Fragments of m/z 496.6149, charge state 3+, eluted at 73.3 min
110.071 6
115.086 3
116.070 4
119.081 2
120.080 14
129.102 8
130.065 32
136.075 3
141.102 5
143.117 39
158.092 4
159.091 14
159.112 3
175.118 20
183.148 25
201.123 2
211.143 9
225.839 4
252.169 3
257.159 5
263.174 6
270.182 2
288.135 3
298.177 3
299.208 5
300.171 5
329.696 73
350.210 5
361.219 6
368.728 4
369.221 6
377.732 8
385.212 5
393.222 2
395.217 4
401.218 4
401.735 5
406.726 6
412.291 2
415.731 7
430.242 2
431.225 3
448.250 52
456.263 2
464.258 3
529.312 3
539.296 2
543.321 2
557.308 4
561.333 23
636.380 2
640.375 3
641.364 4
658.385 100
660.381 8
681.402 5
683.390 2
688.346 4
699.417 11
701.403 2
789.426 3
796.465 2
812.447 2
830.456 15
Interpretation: IK[Carbamidomethyl]LWTMPISSVR (35%); or [Carbamidomethyl]-IKLWTMPISSVR (35%); or other (30%)
The fragments leave the site open.
Measured neutral mass: 1486.823 Da
Ion assignments, taking the likeliest candidate: y6 658.385, y6++ 329.696, y4 448.250, int. PI-CO 183.148, y5 561.333, y1 175.118, b6 830.456, imm(W) 159.091, b5 699.417, int. PI 211.143, b6++ 415.731, b6-H2O++ 406.726, y3 361.219, b2 299.208, b2-H2O++ 141.102, b5-H2O 681.402, y2-NH3 257.159, int. LW 300.171, b5++ 350.210, y1-NH3 158.092, y6-NH3 641.364, int. LWT 401.218, y7++ 395.217, int. WT 288.135, y4-NH3 431.225, y7 789.426, int. PIS 298.177, y6-H2O 640.375, b7++ 464.258, b6-H2O 812.447, b3 412.291, y4-H2O 430.242, y5-H2O 543.321, int. IS 201.123

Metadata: Source organism: Homo sapiens. Experimental condition: strain: Expi293F; material: purified recombinant PBAF complex bound to acetylated nucleosome; treatment: DSS cross-linking with ADP-BeF3. The protease used was trypsin. Acquired on Q Exactive with HCD.